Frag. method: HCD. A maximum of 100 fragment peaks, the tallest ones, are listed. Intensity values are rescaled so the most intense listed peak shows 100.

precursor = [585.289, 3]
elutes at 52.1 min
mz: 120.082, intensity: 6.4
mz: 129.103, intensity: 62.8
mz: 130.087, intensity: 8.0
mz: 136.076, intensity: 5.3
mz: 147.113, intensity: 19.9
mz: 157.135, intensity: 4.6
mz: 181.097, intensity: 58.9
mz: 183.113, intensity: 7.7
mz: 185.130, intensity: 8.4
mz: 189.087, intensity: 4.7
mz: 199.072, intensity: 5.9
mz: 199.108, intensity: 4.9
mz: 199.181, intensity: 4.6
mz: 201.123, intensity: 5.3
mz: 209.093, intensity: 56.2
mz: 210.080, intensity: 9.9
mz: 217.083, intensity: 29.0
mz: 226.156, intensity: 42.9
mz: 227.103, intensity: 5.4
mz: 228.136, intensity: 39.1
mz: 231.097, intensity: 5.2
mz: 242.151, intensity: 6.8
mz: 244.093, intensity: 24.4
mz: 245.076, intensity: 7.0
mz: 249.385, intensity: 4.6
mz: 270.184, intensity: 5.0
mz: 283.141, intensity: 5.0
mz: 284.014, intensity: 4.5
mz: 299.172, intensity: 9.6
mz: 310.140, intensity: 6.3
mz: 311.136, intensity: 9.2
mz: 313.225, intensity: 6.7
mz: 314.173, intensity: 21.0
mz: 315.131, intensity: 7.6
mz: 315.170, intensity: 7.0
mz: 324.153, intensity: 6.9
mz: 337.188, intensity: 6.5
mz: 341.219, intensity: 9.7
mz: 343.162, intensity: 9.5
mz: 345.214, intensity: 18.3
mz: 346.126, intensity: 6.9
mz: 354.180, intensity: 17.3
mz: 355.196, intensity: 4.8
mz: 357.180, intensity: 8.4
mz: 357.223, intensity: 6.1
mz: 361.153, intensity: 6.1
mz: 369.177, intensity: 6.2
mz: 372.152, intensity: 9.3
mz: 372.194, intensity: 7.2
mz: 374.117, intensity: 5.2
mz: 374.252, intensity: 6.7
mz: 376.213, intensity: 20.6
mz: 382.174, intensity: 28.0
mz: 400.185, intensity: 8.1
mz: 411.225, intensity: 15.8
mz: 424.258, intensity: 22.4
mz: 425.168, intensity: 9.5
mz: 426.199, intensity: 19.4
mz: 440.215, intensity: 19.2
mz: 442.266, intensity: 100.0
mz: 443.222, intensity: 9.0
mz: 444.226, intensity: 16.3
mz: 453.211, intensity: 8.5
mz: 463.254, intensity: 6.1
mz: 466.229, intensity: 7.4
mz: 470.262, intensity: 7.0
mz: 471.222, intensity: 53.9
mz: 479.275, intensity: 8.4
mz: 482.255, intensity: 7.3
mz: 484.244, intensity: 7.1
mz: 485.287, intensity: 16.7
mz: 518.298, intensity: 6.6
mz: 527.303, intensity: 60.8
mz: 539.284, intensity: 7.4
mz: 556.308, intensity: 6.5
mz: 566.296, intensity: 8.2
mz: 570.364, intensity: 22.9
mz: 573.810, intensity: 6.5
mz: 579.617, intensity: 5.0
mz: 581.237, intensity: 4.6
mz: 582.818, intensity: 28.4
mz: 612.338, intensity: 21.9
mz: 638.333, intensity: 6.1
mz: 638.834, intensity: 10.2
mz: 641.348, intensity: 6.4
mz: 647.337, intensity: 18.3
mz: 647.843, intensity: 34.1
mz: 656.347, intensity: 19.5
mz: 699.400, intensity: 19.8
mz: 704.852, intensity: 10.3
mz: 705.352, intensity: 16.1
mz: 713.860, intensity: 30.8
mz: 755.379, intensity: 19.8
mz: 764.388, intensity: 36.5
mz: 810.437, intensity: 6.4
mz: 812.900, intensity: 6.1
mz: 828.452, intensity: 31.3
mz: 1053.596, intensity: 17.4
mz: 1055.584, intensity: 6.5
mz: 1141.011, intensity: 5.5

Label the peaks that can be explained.
y1 +K 147.113, y3 +PT 345.214, y4 +P 442.266, y5 +K 570.364, y6 +E 699.400, y7 +E 828.452, y9 +PK 1053.596, y9(2+) 527.303, y11(2+) +EE 656.347, y12(2+) +D 713.860, y13(2+) +T 764.388, y14(2+) +P 812.900, b2 +EP 227.103, y1-H2O 129.103, y1-NH3 130.087, y4-H2O 424.258, y7-H2O 810.437, y8-NH3(2+) 470.262, y9-H2O(2+) 518.298, y10-H2O(2+) 582.818, y11-H2O(2+) 647.337, y12-H2O(2+) 704.852, y12-NH3(2+) 705.352, y13-H2O(2+) 755.379, b2-H2O 209.093, b3-H2O 310.140, b4-H2O 425.168, a2 199.108, prec-NH3(3+) 579.617, int TD-CO 189.087, int TD-H2O 199.072, int TD 217.083, int PK 226.156, int DE 245.076, int EPK-H2O 337.188, int TDE 346.126, int EPK 355.196, int DEE 374.117, int EEPK 484.244, int PKEEK 612.338

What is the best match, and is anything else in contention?
EPTDEEPKEEKPPTK
Conf.: 99%

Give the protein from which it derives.
X antigen family member 2 (XAGE2, Q96GT9), residues 28 to 42.